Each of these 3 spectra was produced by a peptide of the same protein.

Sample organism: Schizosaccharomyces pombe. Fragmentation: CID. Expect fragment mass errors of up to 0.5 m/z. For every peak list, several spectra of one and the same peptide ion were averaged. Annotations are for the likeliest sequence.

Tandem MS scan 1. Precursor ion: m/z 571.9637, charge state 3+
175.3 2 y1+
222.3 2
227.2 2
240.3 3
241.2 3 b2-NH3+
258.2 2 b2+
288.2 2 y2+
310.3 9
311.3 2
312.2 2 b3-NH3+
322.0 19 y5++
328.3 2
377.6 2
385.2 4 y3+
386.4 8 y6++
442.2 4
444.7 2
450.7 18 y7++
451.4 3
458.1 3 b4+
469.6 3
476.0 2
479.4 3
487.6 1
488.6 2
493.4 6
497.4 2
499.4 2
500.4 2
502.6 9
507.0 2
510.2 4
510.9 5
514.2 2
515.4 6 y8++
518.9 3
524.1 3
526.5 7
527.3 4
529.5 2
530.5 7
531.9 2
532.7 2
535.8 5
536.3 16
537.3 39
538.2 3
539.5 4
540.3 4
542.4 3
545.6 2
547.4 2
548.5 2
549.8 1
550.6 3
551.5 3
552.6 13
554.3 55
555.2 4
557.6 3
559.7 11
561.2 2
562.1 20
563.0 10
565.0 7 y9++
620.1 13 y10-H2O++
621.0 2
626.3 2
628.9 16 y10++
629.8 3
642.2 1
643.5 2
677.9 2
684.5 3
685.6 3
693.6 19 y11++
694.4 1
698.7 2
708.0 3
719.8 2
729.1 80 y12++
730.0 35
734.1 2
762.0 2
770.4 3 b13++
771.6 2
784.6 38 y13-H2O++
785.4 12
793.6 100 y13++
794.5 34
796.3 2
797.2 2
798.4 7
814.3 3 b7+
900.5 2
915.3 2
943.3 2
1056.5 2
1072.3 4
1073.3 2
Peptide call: KEAEQVEEETRPIR (prob. 0.99)

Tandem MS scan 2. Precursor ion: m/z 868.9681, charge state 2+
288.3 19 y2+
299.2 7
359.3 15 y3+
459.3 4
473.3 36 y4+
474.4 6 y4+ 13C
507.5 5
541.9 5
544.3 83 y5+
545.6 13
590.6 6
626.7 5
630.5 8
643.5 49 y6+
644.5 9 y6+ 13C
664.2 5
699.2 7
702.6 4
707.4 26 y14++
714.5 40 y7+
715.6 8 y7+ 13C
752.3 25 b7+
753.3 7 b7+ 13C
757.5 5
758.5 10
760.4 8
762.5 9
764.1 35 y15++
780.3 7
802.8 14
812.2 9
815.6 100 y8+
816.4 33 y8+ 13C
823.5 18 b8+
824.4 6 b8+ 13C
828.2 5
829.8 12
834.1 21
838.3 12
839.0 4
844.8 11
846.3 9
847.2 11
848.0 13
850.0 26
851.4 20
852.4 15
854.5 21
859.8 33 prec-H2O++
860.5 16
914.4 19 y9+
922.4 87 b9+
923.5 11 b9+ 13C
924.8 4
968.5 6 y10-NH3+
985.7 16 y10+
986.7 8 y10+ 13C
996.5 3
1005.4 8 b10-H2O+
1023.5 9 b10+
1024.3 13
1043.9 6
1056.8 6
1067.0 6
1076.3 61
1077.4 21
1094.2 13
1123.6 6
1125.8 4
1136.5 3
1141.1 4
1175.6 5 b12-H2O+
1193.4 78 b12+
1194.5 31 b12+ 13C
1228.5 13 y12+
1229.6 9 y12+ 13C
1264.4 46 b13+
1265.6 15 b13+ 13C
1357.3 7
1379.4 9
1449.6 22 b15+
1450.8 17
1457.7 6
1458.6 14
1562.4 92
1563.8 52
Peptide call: Q[Gln->pyro-Glu]VIGQNEAVTAVANAIR (prob. 0.99)

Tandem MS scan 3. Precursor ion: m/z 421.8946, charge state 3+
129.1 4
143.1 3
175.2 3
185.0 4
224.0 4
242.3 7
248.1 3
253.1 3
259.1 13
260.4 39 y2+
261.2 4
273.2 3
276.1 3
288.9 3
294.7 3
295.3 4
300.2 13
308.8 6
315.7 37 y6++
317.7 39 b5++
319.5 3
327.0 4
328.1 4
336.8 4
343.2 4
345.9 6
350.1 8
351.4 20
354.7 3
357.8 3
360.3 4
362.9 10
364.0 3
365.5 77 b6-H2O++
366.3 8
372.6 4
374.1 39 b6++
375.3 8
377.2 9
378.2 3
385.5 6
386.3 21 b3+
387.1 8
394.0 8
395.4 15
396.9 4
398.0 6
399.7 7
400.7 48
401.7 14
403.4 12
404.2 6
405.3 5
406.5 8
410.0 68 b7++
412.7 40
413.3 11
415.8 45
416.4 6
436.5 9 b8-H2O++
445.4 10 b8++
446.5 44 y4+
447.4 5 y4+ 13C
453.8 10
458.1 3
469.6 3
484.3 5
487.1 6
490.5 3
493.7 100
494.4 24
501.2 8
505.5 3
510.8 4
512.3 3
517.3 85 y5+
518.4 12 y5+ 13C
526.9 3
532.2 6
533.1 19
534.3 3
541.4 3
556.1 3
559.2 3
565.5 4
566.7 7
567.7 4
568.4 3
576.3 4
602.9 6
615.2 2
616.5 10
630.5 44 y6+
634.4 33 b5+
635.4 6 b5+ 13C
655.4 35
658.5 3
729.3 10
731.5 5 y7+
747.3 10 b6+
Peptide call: RNDFTLAADLK (prob. 0.99)

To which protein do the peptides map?
Heat shock protein 104 (hsp104, O94641).

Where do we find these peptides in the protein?
KEAEQVEEETRPIR (450-463), RNDFTLAADLK (496-506), QVIGQNEAVTAVANAIR (585-601).

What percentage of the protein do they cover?
They cover 42 of 905 residues (5%).